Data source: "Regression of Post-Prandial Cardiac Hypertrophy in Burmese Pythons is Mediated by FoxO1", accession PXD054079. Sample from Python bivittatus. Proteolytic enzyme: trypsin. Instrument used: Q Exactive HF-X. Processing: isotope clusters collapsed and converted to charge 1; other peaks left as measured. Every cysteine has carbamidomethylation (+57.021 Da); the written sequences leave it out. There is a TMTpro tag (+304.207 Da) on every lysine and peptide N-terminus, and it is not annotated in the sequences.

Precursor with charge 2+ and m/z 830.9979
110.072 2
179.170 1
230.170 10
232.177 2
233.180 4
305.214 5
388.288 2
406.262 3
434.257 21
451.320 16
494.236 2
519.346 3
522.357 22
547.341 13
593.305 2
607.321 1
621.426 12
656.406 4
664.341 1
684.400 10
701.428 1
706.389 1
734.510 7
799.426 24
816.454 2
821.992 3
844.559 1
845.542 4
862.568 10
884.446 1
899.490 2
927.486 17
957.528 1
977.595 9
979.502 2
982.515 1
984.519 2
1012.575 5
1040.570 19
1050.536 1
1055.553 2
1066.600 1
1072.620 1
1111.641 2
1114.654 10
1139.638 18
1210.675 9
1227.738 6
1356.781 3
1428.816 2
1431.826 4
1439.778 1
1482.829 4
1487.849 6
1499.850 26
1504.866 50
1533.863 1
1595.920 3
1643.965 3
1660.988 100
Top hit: ELHDQLVAK
Certainty: high, 99%
Other possibilities: none
Chemical formula: C62[13C]14H127N15[15N]4O21; Mass error: +0.4 ppm; Intensity explained: 71%; Bond coverage: 8 of 8; Protein match: Carnitine O-palmitoyltransferase 2, mitochondrial (CPT2, A0A9F2N695); Residues: 99-107; Observed mass: 1659.981 Da
Assignments: y1 +K = 451.320, y2 +A = 522.357, y3 +V = 621.426, y4 +L = 734.510, y5 +Q = 862.568, y6 +D = 977.595, y7 +H = 1114.654, y8 +L = 1227.738, b1 +E = 434.257, b2 +L = 547.341, b3 +H = 684.400, b4 +D = 799.426, b5 +Q = 927.486, b6 +L = 1040.570, b7 +V = 1139.638, b8 +A = 1210.675, y5-NH3 = 845.542, a1 = 406.262, a2 = 519.346, a3 = 656.406, a5 = 899.490, a6 = 1012.575, a7 = 1111.641, precursor-H2O(2+) = 821.992, precursor = 1660.988, internal LHDQ = 494.236, imm(H) = 110.072, tag ion = 305.214